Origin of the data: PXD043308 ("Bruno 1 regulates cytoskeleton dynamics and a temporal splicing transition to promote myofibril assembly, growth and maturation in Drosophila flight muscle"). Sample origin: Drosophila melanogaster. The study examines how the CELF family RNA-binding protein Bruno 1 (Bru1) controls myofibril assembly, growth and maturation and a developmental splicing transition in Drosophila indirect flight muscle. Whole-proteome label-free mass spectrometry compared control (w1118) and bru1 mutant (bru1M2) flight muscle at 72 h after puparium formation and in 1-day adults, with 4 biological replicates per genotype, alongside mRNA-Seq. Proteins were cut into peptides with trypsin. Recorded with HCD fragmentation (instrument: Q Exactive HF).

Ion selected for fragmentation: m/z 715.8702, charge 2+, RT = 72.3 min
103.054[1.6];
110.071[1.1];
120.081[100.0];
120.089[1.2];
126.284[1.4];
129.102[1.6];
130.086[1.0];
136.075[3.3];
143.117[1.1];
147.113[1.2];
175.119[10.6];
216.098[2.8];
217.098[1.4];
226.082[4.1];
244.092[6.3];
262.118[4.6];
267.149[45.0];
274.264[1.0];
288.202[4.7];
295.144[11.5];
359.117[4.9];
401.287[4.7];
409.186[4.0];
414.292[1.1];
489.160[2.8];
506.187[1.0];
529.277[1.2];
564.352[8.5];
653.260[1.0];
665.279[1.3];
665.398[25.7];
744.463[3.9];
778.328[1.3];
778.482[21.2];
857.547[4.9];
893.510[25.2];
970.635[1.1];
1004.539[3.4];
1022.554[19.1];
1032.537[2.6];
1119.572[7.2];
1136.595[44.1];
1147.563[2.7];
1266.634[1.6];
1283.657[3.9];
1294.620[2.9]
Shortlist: {"FFNEDITYLLR": "firm"}
Intensity explained: 91% | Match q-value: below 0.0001
Peak annotations: Imm-F = 120.081, Imm-Y = 136.075, y1+ = 175.119, int NE-CO = 216.098, int NE-H2O = 226.082, int NE = 244.092, int FN = 262.118, a2+ = 267.149, y2+ = 288.202, b2+ = 295.144, int NED = 359.117, y3+ = 401.287, b3+ = 409.186, int FNED = 506.187, y4+ = 564.352, b5+ = 653.260, y5+ = 665.398, y6+ = 778.482, y7+ = 893.510, y8-H2O+ = 1004.539, y8+ = 1022.554, y9-NH3+ = 1119.572, y9+ = 1136.595, y10-NH3+ = 1266.634, y10+ = 1283.657